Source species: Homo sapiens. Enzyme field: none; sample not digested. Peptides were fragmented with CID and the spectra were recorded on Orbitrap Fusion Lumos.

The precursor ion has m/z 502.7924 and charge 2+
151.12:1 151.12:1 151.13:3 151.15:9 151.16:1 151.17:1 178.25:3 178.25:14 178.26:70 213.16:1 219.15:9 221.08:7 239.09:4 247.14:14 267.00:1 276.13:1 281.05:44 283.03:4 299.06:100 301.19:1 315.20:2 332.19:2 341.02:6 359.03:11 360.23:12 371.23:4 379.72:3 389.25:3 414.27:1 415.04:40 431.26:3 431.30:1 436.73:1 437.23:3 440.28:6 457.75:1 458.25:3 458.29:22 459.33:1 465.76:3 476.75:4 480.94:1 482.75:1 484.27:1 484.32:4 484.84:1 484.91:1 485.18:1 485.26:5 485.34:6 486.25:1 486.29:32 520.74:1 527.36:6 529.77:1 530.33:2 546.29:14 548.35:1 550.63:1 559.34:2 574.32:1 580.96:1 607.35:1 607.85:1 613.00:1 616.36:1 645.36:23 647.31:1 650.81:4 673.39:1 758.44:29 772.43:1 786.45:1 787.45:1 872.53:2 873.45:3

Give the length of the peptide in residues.
9 residues long.

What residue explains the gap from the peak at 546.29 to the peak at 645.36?
The gap amounts to 99.07; the matching residue is valine (V) at residue mass 99.07.

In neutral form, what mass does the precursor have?
1003.570 Da, calculated as (m/z − 1.00728) × 2.

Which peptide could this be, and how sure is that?
VFIVDVKAN
Reliability: very strong, 99%

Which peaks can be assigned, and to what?
332.19 y3 | 431.26 y4 | 546.29 y5 | 645.36 y6 | 758.44 y7 | 379.72 y7++ | 247.14 b2 | 360.23 b3 | 574.32 b5 | 673.39 b6 | 872.53 b8 | 219.15 a2

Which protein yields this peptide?
Large ribosomal subunit protein uL23 (RPL23A, P62750), residues 97 to 105.

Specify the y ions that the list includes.
y3, y4, y5, y6 and y7.